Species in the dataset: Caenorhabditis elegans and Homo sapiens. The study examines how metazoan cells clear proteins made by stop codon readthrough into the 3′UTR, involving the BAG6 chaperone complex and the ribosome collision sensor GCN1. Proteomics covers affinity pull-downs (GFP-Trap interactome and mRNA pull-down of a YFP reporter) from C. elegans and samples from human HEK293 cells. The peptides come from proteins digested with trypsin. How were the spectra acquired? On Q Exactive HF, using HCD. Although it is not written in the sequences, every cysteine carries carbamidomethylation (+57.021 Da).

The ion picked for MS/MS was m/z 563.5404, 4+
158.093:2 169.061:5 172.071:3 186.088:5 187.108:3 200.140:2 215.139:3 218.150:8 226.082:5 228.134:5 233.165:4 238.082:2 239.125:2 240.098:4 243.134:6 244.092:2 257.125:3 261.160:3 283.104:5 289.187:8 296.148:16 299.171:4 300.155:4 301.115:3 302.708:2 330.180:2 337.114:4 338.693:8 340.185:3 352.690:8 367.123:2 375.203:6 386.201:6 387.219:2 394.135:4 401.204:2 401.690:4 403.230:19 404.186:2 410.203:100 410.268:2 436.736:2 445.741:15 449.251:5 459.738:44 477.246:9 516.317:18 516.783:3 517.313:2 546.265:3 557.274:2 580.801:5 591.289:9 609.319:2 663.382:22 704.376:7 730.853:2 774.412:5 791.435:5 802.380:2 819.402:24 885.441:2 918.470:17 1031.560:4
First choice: [+26.0157]-LGEHNIEVLEGNEQFINAAK
Probability correct: 0.40
Precursor neutral mass: 2250.132 Da
Labelled peaks: b7++ (410.20), b8++ (459.74), b7+ (819.40), y6+ (663.38), y4+ (403.23), y5+ (516.32), b8+ (918.47), y2+ (218.15), y3+ (289.19), int. IE (243.13), y4-NH3+ (386.20), int. FIN (375.20), int. NI (228.13), y7+ (791.44), b10++ (580.80), int. NE-H2O (226.08), int. NA (186.09), y7-NH3+ (774.41), int. EGN-H2O (283.10), b7-NH3++ (401.69), int. INA (299.17), int. FI-CO (233.17), int. LEG (300.16), b9+ (1031.56), int. EGN (301.12), int. IE-CO (215.14), int. NAA (257.13), int. GN (172.07), int. FI (261.16), b13++ (730.85), y2-H2O+ (200.14), int. NE (244.09), int. NA-CO (158.09), b7-NH3+ (802.38)